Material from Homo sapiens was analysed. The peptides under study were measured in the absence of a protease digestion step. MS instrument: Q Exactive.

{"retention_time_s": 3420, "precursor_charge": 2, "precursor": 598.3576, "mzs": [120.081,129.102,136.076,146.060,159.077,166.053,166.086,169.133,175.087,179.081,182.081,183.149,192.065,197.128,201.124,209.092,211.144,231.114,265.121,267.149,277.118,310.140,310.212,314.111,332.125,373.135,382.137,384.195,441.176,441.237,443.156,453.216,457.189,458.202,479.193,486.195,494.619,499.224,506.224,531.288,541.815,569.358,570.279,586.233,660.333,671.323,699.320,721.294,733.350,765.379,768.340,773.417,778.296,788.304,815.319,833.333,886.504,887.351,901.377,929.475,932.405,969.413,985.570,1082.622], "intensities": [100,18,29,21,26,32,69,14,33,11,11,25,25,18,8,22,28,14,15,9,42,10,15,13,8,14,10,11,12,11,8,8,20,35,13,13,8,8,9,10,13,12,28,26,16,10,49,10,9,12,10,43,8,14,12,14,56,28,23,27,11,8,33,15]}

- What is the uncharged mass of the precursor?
  1194.701 Da, the result of (m/z minus 1.00728) times 2.

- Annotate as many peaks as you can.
  183.149,a2
211.144,b2
310.212,b3
531.288,y5
541.815,y10++
660.333,y6
773.417,y7
886.504,y8
985.570,y9
1082.622,y10

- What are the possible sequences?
  1) IPVLLEGRDAL (confidence 98%)

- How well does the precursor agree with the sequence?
  That is an error of +2.9 ppm, since the calculated m/z is 598.3559.

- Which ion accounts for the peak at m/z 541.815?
  Peak m/z 541.815 -> y10++: the last 10 residues (PVLLEGRDAL), charge 2+.

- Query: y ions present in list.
  y5, y6, y7, y8, y9 and y10.